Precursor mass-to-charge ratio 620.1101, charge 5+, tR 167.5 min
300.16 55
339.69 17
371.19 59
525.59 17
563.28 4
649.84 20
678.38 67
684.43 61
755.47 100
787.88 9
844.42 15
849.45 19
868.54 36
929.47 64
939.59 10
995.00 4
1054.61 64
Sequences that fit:
1. LAHDGDSKDGSIHIQLLGMQMGNPYVATK | 0.60
Observed mass: 3095.514 Da
Fragment annotation:
300.16 55 ?
339.69 17 y6++
371.19 59 ?
525.59 17 b15+++
563.28 4 b16+++
649.84 20 ?
678.38 67 y6
684.43 61 ?
755.47 100 ?
787.88 9 b15++
844.42 15 b16++
849.45 19 y8
868.54 36 ?
929.47 64 b18++
939.59 10 ?
995.00 4 b19++
1054.61 64 ?
Apparently also in the isolation window: ALDAIAPLVEVK, charge 2, m/z 619.87; its peaks: b3 300.16, b4 371.19, y6 684.43, y7 755.47, y8 868.54, y10 1054.61

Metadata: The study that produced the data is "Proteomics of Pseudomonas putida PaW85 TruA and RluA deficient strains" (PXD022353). Species: Pseudomonas putida KT2440. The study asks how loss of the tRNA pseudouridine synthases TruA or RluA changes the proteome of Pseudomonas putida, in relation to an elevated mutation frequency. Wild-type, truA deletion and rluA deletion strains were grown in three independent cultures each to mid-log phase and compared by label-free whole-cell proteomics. The sample: strain: PaW85 (KT2440 isogenic); material: whole cells; genotype: truA deletion; medium: M9 glucose + casamino acids; time: mid-log phase. The digestion used trypsin. Analysis was carried out on LTQ Orbitrap XL.